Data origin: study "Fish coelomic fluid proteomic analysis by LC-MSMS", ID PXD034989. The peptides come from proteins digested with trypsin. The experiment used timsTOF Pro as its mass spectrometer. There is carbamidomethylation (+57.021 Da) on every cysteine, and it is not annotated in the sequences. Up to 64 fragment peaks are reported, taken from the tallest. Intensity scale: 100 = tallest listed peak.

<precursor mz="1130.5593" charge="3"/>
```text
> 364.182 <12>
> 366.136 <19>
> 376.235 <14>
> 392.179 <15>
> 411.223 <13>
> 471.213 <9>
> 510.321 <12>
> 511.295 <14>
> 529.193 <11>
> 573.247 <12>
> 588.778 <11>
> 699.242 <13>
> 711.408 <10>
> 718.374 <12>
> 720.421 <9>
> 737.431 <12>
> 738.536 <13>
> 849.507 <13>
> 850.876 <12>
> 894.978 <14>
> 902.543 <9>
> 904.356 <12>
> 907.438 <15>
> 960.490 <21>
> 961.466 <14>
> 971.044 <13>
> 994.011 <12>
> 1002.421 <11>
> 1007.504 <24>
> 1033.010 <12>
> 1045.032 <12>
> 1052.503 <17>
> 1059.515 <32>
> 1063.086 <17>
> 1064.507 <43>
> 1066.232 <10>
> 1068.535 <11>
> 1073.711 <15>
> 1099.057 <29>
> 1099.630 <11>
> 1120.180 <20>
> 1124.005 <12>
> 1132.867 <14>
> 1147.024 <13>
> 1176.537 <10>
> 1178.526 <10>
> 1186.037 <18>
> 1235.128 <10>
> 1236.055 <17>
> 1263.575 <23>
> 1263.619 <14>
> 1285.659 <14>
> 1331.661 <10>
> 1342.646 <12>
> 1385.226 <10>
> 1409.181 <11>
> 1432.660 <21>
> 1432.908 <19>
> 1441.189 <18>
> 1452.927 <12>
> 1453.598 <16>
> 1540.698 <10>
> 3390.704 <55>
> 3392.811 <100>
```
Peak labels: 718.374 y6, 960.490 y8 +NQ, 1176.537 y10 +SE, 588.778 y10++, 1263.575 y11 +S, 1186.037 y21++, 510.321 b5, 849.507 b8 +PEL, 902.543 b9-H2O
Leading candidate: TVPLVPELAVQNSQTSADYLSSENQDEVTVR 60%
Measured neutral mass: 3388.656 Da